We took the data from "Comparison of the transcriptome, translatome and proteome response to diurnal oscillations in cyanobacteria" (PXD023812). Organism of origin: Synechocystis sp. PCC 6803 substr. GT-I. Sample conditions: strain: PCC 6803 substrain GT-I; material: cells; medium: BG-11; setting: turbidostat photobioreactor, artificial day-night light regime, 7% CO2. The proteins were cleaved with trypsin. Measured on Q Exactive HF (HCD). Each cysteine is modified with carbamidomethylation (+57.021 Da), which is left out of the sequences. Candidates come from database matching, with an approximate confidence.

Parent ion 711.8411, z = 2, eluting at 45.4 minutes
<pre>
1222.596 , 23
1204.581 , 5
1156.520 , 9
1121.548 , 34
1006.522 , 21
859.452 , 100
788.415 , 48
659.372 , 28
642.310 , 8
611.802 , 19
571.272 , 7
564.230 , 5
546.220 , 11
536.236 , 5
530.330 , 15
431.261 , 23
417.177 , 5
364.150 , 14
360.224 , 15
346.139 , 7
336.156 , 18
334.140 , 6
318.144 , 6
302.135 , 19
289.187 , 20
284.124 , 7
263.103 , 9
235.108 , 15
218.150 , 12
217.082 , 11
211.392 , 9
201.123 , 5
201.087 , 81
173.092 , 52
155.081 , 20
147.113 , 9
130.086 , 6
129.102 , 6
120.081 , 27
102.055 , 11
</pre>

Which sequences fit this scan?
AETN[+0.9840]FAEEVAAAAK (0.99)

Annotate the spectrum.
- 102.06: imm. E
- 120.08: imm. F
- 129.10: y1-H2O
- 130.09: y1-NH3
- 147.11: y1
- 173.09: a2
- 201.09: b2
- 201.12: y2-NH3
- 217.08: internal TN[+0.9840]
- 218.15: y2
- 235.11: internal N[+0.9840]F-CO
- 263.10: internal N[+0.9840]F
- 284.12: b3-H2O
- 289.19: y3
- 302.14: b3
- 334.14: internal N[+0.9840]FA
- 346.14: internal TN[+0.9840]F-H2O
- 360.22: y4
- 364.15: internal TN[+0.9840]F
- 431.26: y5
- 530.33: y6
- 536.24: a5
- 546.22: b5-H2O
- 564.23: b5
- 611.80: y12²⁺
- 659.37: y7
- 788.42: y8
- 859.45: y9
- 1006.52: y10
- 1121.55: y11
- 1204.58: y12-H2O
- 1222.60: y12

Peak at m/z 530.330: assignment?
m/z: 530.330 | Ion: y6 | Description: the last 6 residues (VAAAAK), charge 1+

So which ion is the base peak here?
m/z 859.452 represents y9, namely the last 9 residues (AEEVAAAAK), charge 1+.